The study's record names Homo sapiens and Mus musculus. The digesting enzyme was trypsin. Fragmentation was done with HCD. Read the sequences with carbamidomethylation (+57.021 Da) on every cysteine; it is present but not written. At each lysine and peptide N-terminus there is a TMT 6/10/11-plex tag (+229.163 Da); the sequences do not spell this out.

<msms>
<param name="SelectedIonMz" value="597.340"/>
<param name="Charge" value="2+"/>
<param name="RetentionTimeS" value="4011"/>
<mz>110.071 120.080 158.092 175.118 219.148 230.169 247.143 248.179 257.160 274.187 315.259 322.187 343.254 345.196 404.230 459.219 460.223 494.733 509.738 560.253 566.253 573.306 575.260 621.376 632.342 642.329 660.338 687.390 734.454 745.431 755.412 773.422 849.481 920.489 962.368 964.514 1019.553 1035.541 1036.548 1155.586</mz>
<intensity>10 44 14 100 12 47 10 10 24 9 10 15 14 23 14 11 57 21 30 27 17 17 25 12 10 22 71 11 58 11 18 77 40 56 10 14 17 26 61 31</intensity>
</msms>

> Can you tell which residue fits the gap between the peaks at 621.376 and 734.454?
For a gap of 113.078, the match is leucine or isoleucine (L/I), with residue mass 113.084.

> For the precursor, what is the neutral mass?
Subtract 1.00728 from the m/z and multiply the result by 2: 1192.665 Da.

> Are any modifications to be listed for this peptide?
Modifications to report: none.

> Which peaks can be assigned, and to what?
120.080	immonium F
158.092	y1-NH3
175.118	y1
219.148	internal FV-CO
230.169	tag ion
247.143	internal FV
257.160	y2-NH3
274.187	y2
345.196	b1
404.230	y3-NH3
460.223	b2
573.306	b3
621.376	y5
632.342	a4
642.329	b4-H2O
660.338	b4
734.454	y6
745.431	a5
755.412	b5-H2O
773.422	b5
849.481	y7
920.489	b6
1019.553	b7

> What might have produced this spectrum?
DDISIFVR
Probability correct: 0.99
Runners-up: none in contention

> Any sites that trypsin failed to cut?
Zero.

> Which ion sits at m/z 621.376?
The signal at m/z 621.376 corresponds to y5, namely the last 5 residues (SIFVR), charge 1+.

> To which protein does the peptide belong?
Ataxin-10 (Atxn10, P28658, Mus musculus), residues 263 to 270.

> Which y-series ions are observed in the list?
y1, y2, y5, y6 and y7.